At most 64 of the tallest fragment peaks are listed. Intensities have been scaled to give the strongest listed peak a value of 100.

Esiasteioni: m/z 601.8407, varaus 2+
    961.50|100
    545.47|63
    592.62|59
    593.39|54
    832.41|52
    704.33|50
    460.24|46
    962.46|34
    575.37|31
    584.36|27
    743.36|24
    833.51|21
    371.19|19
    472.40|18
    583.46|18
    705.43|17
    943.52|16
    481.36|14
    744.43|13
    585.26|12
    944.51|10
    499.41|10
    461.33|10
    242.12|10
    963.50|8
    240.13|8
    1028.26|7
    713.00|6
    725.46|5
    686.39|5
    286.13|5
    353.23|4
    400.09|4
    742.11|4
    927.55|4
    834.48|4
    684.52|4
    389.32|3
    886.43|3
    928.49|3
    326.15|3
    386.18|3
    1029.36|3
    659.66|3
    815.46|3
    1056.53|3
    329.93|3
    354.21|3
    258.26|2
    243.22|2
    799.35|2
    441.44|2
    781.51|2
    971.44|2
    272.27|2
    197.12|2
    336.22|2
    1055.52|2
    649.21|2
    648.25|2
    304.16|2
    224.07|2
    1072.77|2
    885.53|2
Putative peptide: LKEKEDALTR [very strong, 99%]
Modifications: none | Calculated mass: 1201.6667 Da | Explained intensity: 75% | Bonds covered: 8 of 9 | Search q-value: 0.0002 | Protein match: DnaJ homolog subfamily C member 1 (DNAJC1, Q96KC8) | Stretches of unproven order: T9-R10
Fragment ions: 224.07: b2-H2O | 242.12: b2 | 353.23: b3-H2O | 371.19: b3 | 389.32: y3 | 460.24: y4 | 461.33: y4 M+1 | 472.40: y8-H2O^2 | 481.36: b4-H2O or y8^2 | 499.41: b4 | 545.47: y9^2 | 575.37: y5 | 592.62: prec-H2O^2 | 686.39: y6-H2O | 704.33: y6 | 705.43: y6 M+1 | 725.46: b6-H2O | 743.36: b6 | 744.43: b6 M+1 | 815.46: y7-NH3 | 832.41: y7 | 833.51: y7 M+1 | 927.55: b8 | 943.52: y8-H2O | 944.51: y8-H2O M+1 | 961.50: y8 | 962.46: y8 M+1

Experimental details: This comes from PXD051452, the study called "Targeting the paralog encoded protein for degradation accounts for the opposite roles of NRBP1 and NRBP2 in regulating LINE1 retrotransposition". This one is from Homo sapiens. Conditions of this sample: strain: MCF-7; material: cells; extract: immunoprecipitate, in-gel trypsin digest. Digestion: trypsin. Fragment m/z values are accurate only to about 0.5.